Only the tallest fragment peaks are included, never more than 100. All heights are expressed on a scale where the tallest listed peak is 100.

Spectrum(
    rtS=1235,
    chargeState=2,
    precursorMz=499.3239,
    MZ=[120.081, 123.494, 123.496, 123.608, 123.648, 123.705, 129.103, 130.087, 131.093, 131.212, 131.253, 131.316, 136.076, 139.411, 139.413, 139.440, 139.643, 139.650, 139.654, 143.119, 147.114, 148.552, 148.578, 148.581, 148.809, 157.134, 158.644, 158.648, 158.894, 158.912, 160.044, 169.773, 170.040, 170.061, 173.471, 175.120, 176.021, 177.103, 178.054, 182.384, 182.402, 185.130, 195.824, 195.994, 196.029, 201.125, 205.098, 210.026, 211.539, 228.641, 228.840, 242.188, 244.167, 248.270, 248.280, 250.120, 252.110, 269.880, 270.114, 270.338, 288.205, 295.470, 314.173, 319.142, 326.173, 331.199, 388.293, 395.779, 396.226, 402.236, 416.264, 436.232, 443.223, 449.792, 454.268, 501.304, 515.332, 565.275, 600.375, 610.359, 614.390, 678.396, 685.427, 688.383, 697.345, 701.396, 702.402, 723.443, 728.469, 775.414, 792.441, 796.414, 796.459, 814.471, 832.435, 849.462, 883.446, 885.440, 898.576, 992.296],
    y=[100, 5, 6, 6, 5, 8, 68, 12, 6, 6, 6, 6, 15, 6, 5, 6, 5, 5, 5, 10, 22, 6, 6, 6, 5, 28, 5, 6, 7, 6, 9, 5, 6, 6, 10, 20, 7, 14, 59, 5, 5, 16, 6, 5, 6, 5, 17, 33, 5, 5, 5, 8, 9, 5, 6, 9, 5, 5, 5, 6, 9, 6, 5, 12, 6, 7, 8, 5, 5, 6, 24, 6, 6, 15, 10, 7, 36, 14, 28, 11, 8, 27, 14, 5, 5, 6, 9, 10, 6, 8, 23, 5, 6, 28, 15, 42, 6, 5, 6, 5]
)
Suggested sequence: VGIKPDIKK 80%; else something else 20%
What each peak is:
y1	147.114
y3	388.293
y5	600.375
y6	728.469
y8	898.576
y8 2+	449.792
b6	610.359
b7	723.443
y1-NH3	130.087
a2	129.103
a3	242.188

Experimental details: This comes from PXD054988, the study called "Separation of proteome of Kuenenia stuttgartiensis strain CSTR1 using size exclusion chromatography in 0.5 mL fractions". organism=Candidatus Kuenenia stuttgartensis. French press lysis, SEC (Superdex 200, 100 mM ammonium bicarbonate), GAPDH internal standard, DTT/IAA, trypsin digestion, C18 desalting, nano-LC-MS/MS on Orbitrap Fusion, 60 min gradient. Sample conditions: run type: fraction series; strain: CSTR1; material: cell extract; extract: size exclusion fraction F18 (0.5 mL); fraction: F18. Cleaved with trypsin. Instrument: Orbitrap Fusion; fragmentation: HCD.